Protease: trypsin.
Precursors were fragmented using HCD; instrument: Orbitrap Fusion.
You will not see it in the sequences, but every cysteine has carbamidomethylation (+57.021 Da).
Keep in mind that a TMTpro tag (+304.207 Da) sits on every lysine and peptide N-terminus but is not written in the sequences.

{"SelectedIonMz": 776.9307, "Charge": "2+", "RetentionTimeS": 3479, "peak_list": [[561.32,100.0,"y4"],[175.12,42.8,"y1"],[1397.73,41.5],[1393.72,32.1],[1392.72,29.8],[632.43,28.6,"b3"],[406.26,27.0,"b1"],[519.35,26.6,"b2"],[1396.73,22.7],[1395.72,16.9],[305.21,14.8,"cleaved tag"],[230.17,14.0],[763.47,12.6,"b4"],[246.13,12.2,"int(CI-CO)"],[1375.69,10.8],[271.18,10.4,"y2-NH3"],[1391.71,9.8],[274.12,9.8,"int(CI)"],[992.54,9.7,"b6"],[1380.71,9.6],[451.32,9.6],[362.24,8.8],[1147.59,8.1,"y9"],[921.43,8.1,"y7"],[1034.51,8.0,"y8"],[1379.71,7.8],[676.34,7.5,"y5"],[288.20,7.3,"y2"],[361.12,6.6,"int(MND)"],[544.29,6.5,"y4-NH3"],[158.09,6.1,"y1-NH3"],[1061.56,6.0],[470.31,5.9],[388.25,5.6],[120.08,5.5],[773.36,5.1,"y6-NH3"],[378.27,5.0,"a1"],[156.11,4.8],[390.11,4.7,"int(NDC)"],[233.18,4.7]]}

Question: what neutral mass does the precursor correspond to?
That works out to 1551.847 Da: (m/z − 1.00728) × 2.

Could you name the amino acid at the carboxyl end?
Arginine [R].

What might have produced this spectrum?
1. TIIMNDCIIR (prob. 99%)

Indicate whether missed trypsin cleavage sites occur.
None present.

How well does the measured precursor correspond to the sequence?
Theoretical m/z 776.9292; mass error +2.0 ppm.

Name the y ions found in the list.
y1, y2, y4, y5, y7, y8 and y9.